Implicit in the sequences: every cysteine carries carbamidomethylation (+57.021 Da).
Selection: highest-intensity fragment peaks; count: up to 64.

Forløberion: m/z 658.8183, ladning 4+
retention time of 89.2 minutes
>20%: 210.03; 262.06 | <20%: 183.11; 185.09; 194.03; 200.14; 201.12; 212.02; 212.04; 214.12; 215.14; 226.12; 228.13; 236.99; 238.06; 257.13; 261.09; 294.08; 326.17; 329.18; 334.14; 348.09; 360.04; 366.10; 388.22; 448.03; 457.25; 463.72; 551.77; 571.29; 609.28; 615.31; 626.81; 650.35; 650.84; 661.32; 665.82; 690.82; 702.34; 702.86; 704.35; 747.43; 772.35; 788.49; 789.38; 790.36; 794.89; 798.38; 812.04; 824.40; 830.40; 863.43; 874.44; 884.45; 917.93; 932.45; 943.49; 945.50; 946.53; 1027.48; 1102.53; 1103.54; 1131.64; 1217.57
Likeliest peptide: AKELGHYTHSQPQQTHQTTTTTH
Match probability: 0.90
Close rivals: none
Formula: C111H170N36O39
Backbone bonds with an ion: 9 of 22
Observed mass: 2631.244 Da
Matched peaks:
mz,ion
183.11,b2-17
200.14,b2
257.13,y2
329.18,b3
463.72,y8^2
615.31,b16^3
626.81,b11^2
661.32,y6
690.82,y12^2
772.35,y7-17
789.38,y7
794.89,b14-17^2
798.38,y14^2
1027.48,y9

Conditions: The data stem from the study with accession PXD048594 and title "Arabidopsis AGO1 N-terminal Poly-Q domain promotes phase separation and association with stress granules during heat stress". Derived from Arabidopsis thaliana. GFP-trap magnetic IP from ground seedlings, on-bead trypsin digestion, nanoLC-MS/MS on Q Exactive Plus with EASY-nanoLC 1000; Mascot and Proline spectral counts. Protease: trypsin. Note that the instrument was Q Exactive Plus.